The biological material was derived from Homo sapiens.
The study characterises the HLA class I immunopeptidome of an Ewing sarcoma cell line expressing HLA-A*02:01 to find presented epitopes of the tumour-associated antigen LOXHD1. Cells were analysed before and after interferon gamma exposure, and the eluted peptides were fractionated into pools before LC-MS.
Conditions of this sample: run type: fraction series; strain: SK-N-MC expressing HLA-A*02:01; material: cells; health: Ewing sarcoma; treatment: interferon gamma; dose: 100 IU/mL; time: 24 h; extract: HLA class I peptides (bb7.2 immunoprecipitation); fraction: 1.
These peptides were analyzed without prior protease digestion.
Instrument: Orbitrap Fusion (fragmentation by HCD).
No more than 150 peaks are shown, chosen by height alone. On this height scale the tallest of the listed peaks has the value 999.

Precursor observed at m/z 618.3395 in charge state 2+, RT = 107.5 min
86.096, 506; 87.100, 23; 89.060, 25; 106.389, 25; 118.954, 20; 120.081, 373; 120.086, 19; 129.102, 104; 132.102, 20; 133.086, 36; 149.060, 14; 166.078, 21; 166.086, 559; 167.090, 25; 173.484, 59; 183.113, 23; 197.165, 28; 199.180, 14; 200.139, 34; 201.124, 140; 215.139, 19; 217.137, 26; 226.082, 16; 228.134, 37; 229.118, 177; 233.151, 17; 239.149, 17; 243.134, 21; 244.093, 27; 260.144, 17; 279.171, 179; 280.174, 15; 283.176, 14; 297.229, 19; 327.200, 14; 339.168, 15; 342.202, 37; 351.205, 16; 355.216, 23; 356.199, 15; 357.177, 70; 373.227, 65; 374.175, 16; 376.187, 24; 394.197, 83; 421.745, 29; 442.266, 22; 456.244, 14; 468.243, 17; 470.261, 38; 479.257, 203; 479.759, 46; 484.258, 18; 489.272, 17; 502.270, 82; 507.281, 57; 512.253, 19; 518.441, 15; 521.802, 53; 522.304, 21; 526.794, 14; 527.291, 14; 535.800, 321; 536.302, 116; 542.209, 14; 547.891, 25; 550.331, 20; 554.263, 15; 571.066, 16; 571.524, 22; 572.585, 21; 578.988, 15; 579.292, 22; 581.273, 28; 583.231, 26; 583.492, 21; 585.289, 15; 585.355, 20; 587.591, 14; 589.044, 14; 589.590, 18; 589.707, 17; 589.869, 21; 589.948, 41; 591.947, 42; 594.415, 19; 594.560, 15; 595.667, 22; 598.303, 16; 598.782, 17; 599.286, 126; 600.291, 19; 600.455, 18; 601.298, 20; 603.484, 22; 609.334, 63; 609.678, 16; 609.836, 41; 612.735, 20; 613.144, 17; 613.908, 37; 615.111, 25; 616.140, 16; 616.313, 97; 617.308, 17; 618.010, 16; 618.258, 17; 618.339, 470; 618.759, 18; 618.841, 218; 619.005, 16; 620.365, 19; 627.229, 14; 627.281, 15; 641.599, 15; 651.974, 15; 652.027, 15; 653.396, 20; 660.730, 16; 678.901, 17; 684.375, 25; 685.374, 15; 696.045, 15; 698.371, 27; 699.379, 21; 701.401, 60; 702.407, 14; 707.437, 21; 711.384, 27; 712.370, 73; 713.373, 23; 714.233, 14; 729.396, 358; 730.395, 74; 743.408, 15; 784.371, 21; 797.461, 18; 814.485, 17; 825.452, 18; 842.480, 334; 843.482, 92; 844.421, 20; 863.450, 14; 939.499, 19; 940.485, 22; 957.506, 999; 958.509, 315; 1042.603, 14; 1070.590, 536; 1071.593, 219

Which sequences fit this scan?
KMLENIIDLF 99%

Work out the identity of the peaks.
b8 (957.506), y1 (166.086), b9 (1070.590), Imm-L/I (86.096), prec++ (618.339), Imm-F (120.081), b6 (729.396), b7 (842.480), b9++ (535.800), b8 isotope (958.509), b9 isotope (1071.593), prec++ isotope (618.841), b8++ (479.257), y2 (279.171), internal-ID (229.118), internal-ID-CO (201.124), b5-NH3 (599.286), b9++ isotope (536.302), b5 (616.313), b7 isotope (843.482), y3 (394.197), b4 (502.270), b6 isotope (730.395), b6-NH3 (712.370), internal-LEN (357.177), b3 (373.227), prec-H2O++ (609.334), a6 (701.401), y4 (507.281), b8++ isotope (479.759), prec-H2O++ isotope (609.836), internal-LENI (470.261), internal-NI (228.134), internal-IID (342.202), internal-NI-CO (200.139), b7++ (421.745), b6-H2O (711.384), internal-EN (244.093), y1 isotope (167.090), y3-H2O (376.187), Imm-L/I isotope (87.100), b3-H2O (355.216), b6-NH3 isotope (713.373), b8-NH3 (940.485), internal-LE (243.134), internal-LE-CO (215.139), b8-H2O (939.499), b5-NH3 isotope (600.291), y5 (620.365), b7-NH3 (825.452), b4-H2O (484.258), y4-H2O (489.272), b2 (260.144), a7 (814.485), internal-EN-H2O (226.082), internal-MLE (374.175), b5-H2O (598.303), internal-LEN-H2O (339.168), b3-NH3 (356.199), y2 isotope (280.174), internal-NIID (456.244), b9-NH3++ (527.291), a6 isotope (702.407), a9 (1042.603), b9-H2O++ (526.794), y7 (863.450)

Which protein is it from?
Phosphoacetylglucosamine mutase (PGM3, O95394), residues 403 to 412.

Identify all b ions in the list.
b2, b3, b4, b5, b6, b7, b8 and b9.

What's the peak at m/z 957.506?
The ion observed at m/z 957.506 is b8. It represents the first 8 residues (KMLENIID), charge 1+.

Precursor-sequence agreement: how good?
The m/z should be 618.3388 in theory, so the error is +1.1 ppm.